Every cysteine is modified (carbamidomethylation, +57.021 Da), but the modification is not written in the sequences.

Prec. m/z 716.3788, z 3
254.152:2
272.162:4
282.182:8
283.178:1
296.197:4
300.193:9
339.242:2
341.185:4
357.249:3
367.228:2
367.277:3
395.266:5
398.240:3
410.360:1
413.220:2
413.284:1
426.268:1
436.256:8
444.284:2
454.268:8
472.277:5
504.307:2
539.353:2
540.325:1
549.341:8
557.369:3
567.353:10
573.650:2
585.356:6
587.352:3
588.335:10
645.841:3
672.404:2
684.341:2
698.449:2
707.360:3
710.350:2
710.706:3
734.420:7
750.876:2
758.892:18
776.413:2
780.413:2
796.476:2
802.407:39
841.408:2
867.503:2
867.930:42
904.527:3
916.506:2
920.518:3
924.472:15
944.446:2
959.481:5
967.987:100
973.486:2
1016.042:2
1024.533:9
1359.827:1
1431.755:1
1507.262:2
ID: VLSLMSPEDRDAVFGILER (confidence 99%)
Mods: none | Elemental formula: C94H155N25O30S | Monoisotopic mass: 2146.1092 Da | Mass error: +2.5 ppm | Explained intensity: 70% | Backbone bonds with an ion: 11 of 18 | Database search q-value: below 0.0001 | Protein: Transcriptional regulator, Mar family (MXAN_2966, Q1D848) | Organism: Myxococcus xanthus
Labelled peaks: 587.352 (y5) | 734.420 (y6) | 904.527 (y8) | 588.335 (y10++) | 645.841 (y11++) | 758.892 (y13++) | 802.407 (y14++) | 867.930 (y15++) | 924.472 (y16++) | 967.987 (y17++) | 1024.533 (y18++) | 300.193 (b3) | 707.360 (b13++) | 959.481 (y17-NH3++) | 282.182 (b3-H2O) | 395.266 (b4-H2O) | 710.706 (precursor-NH3+++)

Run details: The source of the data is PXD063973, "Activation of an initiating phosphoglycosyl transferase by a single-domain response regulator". This sample is of Myxococcus xanthus DK 1622 origin. Enzyme: trypsin. Instrument used: Orbitrap Exploris 480. Fragmentation used: HCD.